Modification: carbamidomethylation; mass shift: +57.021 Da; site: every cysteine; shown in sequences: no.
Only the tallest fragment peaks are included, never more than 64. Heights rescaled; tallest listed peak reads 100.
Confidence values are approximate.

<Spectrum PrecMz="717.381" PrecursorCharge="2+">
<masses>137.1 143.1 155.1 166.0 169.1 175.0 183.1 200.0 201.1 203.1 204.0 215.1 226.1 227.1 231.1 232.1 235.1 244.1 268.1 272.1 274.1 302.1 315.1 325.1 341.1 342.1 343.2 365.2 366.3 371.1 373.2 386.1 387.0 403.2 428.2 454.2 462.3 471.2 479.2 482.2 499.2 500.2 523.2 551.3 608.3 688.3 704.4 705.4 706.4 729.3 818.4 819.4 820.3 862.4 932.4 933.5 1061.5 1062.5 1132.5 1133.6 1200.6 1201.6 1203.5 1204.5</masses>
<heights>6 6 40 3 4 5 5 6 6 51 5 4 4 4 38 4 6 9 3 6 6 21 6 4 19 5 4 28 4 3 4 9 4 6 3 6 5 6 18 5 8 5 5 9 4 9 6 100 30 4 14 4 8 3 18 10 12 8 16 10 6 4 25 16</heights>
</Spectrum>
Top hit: VMAAENIPENPLK[Label:13C(6)15N(2)] (near certain)
Molecular formula: C56[13C]6H104N14[15N]2O20S
Bonds covered: 11 of 12
Taxon: Homo sapiens
Measured neutral mass: 1432.747 Da
Order not fixed by the main ion series: V1-M2
Fragment ions:
705.4  y(6)
203.1  a(2)
155.1  y(1)
231.1  b(2)
706.4  y(6) 13C
365.2  y(3)
1203.5  y(11)
302.1  b(3)
932.4  y(8)
479.2  y(4)
1204.5  y(11) 13C
1132.5  y(10)
818.4  y(7)
1061.5  y(9)
1133.6  y(10) 13C
933.5  y(8) 13C
688.3  y(6)-17
1062.5  y(9) 13C
137.1  y(1)-18
274.1  a(3)
462.3  y(4)-17
608.3  y(5)
819.4  y(7) 13C
729.3  b(7)
366.3  y(3) 13C
373.2  b(4)
268.1  y(2)

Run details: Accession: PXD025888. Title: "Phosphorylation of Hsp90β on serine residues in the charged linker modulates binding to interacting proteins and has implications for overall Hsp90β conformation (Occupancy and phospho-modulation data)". The sample was sourced from Homo sapiens. The peptides were measured on Orbitrap Fusion. Expect fragment mass errors of up to 0.5 m/z.